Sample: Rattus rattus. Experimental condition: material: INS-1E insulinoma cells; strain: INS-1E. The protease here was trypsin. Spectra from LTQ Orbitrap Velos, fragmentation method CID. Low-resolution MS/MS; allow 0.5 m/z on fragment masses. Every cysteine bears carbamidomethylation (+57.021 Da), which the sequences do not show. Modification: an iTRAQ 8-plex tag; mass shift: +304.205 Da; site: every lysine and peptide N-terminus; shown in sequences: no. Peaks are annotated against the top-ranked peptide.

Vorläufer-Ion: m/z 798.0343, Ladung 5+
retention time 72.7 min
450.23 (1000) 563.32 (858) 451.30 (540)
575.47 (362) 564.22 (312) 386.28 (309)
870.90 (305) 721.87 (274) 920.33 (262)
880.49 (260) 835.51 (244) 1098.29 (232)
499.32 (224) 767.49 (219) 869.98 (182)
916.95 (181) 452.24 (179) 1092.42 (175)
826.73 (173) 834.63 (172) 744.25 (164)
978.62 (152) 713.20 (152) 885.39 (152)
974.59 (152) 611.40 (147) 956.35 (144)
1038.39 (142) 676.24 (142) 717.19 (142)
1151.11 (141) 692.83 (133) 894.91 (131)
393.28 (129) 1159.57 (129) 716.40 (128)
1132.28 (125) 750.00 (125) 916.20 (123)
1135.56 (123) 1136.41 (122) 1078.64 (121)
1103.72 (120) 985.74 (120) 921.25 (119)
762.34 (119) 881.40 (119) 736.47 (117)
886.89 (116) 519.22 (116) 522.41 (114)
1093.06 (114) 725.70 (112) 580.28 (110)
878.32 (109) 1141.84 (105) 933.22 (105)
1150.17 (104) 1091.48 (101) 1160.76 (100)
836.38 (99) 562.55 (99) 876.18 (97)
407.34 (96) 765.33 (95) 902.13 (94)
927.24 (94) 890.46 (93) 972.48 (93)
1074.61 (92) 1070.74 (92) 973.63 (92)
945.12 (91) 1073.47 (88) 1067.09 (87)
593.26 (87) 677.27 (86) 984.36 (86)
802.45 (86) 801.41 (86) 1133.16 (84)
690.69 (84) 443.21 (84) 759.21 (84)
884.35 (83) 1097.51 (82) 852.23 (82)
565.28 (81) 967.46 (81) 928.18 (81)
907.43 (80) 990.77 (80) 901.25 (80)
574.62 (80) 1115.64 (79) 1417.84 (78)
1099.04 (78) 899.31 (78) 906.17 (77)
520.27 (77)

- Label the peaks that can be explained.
  - y3, 393.28
- y4, 450.23
- y5, 563.32
- y5 iso1, 564.22
- b5++, 575.47
- y6, 676.24
- y16++, 869.98
- y8, 906.17
- b15-H2O++, 1115.64

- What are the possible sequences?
  1) AILKDPPVILYDEATSSLDSITEETILGAM[+15.9949]R, very high

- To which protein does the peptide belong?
  Iron-sulfur clusters transporter ABCB7, mitochondrial (Abcb7, Q704E8, Rattus norvegicus), residues 622 to 652.

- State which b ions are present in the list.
  b5.